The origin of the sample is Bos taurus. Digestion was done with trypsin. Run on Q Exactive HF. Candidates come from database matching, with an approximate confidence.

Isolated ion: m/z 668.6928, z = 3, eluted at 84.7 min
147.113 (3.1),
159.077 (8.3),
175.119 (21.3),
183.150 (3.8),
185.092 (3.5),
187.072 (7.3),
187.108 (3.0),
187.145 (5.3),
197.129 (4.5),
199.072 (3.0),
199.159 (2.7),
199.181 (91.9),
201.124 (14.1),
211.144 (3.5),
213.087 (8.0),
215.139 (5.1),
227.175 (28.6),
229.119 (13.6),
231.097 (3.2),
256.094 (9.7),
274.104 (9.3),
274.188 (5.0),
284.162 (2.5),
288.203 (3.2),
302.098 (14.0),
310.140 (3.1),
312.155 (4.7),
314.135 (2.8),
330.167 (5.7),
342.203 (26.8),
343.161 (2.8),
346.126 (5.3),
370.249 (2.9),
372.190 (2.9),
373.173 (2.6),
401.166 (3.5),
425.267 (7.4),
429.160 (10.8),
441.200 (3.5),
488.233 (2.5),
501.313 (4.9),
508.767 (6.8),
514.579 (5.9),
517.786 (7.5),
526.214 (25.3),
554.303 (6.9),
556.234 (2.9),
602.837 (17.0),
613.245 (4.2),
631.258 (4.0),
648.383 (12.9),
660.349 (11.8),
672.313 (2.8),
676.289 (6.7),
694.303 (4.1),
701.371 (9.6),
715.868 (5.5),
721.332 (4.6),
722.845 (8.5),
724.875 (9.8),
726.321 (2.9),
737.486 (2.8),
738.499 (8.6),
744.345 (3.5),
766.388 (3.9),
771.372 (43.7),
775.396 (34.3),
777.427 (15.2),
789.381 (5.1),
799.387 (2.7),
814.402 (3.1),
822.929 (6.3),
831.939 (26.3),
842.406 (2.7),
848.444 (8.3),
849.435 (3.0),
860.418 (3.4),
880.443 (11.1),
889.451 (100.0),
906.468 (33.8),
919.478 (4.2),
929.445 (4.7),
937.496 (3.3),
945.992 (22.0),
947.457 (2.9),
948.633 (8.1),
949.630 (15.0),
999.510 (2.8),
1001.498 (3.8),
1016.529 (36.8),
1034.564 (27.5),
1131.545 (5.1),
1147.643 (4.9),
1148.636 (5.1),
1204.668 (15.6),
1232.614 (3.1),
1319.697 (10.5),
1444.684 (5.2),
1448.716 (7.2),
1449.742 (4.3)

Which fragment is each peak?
{"y1": 175.119, "y2": 274.188, "y4": 501.313, "y5": 648.383, "y6": 777.427, "y7": 906.468, "y8": 1034.564, "y8++": 517.786, "y9": 1147.643, "y10": 1204.668, "y10++": 602.837, "y11": 1319.697, "y11++": 660.349, "y12++": 724.875, "y13++": 775.396, "y14++": 831.939, "y15++": 889.451, "y16++": 945.992, "b2": 227.175, "b3": 342.203, "y3-NH3": 370.249, "y12-H2O++": 715.868, "y13-H2O++": 766.388, "y14-H2O++": 822.929, "y15-H2O++": 880.443, "a2": 199.181, "int LT-CO": 187.145, "int LT-H2O": 197.129, "int LD-CO": 201.124, "int TE-H2O": 213.087, "int LT": 215.139, "int LD": 229.119, "int TE": 231.097, "int EDG": 302.098, "int DLT-H2O": 312.155, "int DLT": 330.167, "int TED": 346.126}

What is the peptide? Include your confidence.
LLDLTEDGLKEEFNLVR
Match confidence: 0.99

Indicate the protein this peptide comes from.
Cytochrome P450 2D14 (CYP2D14, Q01361), residues 208 to 224.

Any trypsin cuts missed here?
The sequence shows 1: after K10.

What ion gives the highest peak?
The m/z 889.451 peak is y15++, meaning the last 15 residues (DLTEDGLKEEFNLVR), charge 2+.